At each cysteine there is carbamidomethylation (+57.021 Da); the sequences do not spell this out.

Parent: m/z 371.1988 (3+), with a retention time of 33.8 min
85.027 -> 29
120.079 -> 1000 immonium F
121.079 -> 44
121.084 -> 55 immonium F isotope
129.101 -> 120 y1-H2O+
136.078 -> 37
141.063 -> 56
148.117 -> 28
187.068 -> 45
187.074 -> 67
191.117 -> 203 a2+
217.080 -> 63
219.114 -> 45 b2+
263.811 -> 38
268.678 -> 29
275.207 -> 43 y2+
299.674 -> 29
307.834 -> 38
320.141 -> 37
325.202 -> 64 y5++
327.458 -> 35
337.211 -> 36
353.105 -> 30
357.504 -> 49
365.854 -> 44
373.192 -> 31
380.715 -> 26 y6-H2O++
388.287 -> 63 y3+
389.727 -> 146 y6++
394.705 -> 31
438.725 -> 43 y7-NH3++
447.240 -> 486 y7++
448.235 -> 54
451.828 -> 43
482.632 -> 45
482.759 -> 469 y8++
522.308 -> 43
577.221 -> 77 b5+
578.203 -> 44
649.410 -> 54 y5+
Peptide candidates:
1. FADENFIKK	highly likely, 90%
2. FADENFKLK	less likely, 10%
Mods: none
Molecular formula: C52H78N12O15
Mass error: +3.2 ppm
Bonds covered: 7 of 8
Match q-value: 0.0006
Observed mass: 1110.575 Da

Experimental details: This sample is of Morus alba origin. Conditions of this sample: material: suspension culture cells; extract: total protein, phenol extraction, tryptic digest; time: 72 h. The protease used was trypsin. Fragmentation by CID; spectra measured on 6550 iFunnel Q-TOF LC/MS.